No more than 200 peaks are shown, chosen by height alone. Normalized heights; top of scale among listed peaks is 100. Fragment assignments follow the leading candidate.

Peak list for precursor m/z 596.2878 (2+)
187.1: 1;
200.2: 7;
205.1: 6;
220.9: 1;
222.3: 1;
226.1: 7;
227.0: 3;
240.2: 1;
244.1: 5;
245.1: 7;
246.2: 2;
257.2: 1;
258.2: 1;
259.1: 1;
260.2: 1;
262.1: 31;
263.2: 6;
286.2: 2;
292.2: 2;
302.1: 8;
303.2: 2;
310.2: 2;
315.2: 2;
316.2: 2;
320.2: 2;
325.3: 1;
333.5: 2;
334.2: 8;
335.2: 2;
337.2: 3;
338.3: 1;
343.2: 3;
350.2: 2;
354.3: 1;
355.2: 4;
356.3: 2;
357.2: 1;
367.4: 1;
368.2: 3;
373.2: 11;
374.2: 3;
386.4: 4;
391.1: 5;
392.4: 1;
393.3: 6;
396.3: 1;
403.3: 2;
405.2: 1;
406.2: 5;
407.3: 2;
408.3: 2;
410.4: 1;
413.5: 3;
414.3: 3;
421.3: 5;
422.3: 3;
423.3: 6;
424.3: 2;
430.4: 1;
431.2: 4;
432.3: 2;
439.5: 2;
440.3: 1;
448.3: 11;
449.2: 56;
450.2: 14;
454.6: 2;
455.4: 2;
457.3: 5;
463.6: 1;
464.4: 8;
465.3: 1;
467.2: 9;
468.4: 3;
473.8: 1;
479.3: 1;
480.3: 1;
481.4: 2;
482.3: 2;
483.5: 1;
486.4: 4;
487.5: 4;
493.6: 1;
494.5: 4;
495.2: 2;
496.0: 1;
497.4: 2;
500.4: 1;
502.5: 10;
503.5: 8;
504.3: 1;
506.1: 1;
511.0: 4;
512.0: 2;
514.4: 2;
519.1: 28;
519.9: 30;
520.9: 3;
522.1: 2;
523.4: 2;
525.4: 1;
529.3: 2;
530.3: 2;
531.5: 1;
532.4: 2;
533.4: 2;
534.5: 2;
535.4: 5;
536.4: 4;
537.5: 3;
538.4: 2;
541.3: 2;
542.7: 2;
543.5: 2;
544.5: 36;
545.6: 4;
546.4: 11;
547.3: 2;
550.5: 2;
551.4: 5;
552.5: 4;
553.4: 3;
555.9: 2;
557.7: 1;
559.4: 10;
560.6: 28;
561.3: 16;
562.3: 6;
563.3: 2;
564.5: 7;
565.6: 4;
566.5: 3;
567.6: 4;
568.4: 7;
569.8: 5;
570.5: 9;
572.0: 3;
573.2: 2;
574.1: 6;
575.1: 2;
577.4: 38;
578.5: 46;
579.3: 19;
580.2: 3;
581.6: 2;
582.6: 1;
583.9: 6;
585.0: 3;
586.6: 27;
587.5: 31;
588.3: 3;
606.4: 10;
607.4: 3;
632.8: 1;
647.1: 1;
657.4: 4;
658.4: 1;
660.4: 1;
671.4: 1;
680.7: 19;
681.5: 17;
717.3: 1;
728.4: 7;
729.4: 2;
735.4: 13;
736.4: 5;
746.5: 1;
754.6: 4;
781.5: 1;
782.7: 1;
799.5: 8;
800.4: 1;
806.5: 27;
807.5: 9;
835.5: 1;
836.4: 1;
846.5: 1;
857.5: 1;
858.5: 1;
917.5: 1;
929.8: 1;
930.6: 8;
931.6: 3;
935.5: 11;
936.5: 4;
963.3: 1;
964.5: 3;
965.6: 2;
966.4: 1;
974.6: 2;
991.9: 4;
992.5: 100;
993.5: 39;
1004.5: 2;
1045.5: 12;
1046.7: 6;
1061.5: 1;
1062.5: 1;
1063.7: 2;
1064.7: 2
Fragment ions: 262.1 y(2), 393.3 y(3), 464.4 y(4), 535.4 y(5), 606.4 y(6), 735.4 y(7), 806.5 y(8), 935.5 y(9), 992.5 y(10), 200.2 b(2), 386.4 b(4), 457.3 b(5), 657.4 b(7), 728.4 b(8), 799.5 b(9), 930.6 b(10), 1045.5 b(11), 974.6 y(10)-H2O, 568.4 b(6)-H2O, 587.5 parent-H2O++, 465.3 y(4) 13C, 607.4 y(6) 13C, 658.4 b(7) 13C, 729.4 b(8) 13C, 736.4 y(7) 13C, 800.4 b(9) 13C, 807.5 y(8) 13C, 931.6 b(10) 13C, 936.5 y(9) 13C, 993.5 y(10) 13C, 1046.7 b(11) 13C
Candidate: AKGEAEAAAMDK
Conf.: 99%
Close rivals: nothing close
Mods: none
Molecular formula: C48H82N14O19S
Calculated mass: 1190.5601 Da
Error: +0.8 ppm
Intensity explained: 32%
Cleavages seen: 10 of 11
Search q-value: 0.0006
From protein: Flotillin (SAMN02745229_00320, A0A1M5QHN4)
Location: 380-391
Protein's organism: Butyrivibrio fibrisolvens
Stretches of unproven order: A1-K2

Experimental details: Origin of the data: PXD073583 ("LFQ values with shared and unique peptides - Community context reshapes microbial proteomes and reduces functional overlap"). Recorded for this sample: medium: YCFA medium. The digesting enzyme was trypsin. Fragmentation was done with CID. Low-resolution MS/MS; allow 0.5 m/z on fragment masses.